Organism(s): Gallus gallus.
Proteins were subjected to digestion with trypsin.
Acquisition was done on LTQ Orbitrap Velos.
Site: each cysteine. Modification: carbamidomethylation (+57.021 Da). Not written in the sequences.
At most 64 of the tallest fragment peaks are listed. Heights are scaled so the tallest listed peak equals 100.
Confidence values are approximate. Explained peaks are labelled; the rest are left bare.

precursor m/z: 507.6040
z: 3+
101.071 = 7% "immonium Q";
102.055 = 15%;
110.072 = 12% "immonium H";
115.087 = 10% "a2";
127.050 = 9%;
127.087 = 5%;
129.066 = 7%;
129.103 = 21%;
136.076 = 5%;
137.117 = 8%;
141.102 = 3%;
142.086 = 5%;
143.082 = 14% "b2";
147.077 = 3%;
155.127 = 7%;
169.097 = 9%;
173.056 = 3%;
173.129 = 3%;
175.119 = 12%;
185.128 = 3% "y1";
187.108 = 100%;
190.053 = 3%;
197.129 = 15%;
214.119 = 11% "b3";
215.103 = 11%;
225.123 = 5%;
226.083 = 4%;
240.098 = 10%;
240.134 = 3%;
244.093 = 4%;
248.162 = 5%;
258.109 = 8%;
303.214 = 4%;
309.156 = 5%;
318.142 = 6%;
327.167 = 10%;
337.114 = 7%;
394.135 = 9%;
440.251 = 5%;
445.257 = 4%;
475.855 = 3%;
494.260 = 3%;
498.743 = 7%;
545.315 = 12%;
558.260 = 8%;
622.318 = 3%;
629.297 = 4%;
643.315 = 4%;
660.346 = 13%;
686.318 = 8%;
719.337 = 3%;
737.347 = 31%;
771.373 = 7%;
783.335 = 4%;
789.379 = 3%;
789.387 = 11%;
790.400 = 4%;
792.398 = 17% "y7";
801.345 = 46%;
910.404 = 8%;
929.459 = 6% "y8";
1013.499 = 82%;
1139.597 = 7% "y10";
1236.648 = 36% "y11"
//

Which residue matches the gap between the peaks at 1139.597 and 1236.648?
The two peaks differ by 97.051; this matches proline (P), residue mass 97.053.

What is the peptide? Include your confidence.
- AAAAPPLHPTGHQSR(+10.01), 99%

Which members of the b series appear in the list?
b2 and b3.

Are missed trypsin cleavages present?
No site was missed.